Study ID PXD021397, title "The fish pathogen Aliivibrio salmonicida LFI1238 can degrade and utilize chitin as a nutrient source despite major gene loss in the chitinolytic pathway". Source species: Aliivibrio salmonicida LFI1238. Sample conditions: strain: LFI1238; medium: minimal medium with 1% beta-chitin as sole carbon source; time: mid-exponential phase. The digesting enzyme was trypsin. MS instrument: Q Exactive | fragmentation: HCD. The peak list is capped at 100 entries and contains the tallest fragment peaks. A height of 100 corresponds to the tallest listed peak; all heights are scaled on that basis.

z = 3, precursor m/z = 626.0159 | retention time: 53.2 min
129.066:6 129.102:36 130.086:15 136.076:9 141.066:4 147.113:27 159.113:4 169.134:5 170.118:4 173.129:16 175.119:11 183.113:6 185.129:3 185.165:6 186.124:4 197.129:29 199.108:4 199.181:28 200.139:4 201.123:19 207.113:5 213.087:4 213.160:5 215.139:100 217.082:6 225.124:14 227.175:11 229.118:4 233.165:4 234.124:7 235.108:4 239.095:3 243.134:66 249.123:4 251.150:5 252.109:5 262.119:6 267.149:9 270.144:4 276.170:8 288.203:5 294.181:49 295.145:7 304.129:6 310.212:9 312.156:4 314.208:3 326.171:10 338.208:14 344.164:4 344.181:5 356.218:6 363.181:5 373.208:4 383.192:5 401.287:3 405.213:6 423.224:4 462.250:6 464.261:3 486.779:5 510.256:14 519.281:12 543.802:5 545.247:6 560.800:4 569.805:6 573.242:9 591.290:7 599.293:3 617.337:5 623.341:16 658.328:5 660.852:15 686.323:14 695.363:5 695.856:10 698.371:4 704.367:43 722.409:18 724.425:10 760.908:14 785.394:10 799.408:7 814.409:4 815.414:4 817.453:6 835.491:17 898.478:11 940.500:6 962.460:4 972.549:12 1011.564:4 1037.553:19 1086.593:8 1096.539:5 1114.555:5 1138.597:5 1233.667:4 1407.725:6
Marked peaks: y1 (147.113), y2 (294.181), y3 (423.224), y4 (510.256), y5 (623.341), y6 (722.409), y7 (835.491), y8 (972.549), y8++ (486.779), y9 (1086.593), y9++ (543.802), y10 (1233.667), y10++ (617.337), y11++ (660.852), y12 (1407.725), y12++ (704.367), y13++ (760.908), y14++ (817.453), b2 (243.134), b3 (356.218), y1-H2O (129.102), y1-NH3 (130.086), y2-H2O (276.170), y3-H2O (405.213), y12-H2O++ (695.363), y12-NH3++ (695.856), b2-H2O (225.124), b3-H2O (338.208), a2 (215.139), internal-IS-CO (173.129), internal-IS-H2O (183.113), internal-LV-CO (185.165), internal-LI-CO (199.181), internal-IS (201.123), internal-SF-CO (207.113), internal-LV (213.160), internal-SE (217.082), internal-LI (227.175), internal-FN-CO (234.124), internal-SF (235.108), internal-HL (251.150), internal-NH (252.109), internal-FN (262.119), internal-IIS (314.208), internal-NHLV (464.261)
Possible peptides: {"ELIISSFNHLVLSEFK": "very strong"}
Modifications: none | Precursor error: +6.2 ppm | Share of listed intensity explained: 66% | From protein: Glycerophosphoryl diester phosphodiesterase (VSAL_II0337, B6EQW1) | Order not fixed by the main ion series: E1-L2
Probable second peptide in the scan: LETVFFTPTDWHLLR (3+), giving y1 (175.119), y2 (288.203), b3 (344.181), y3 (401.287), y5 (724.425), y7 (940.500), y8 (1037.553), y9 (1138.597)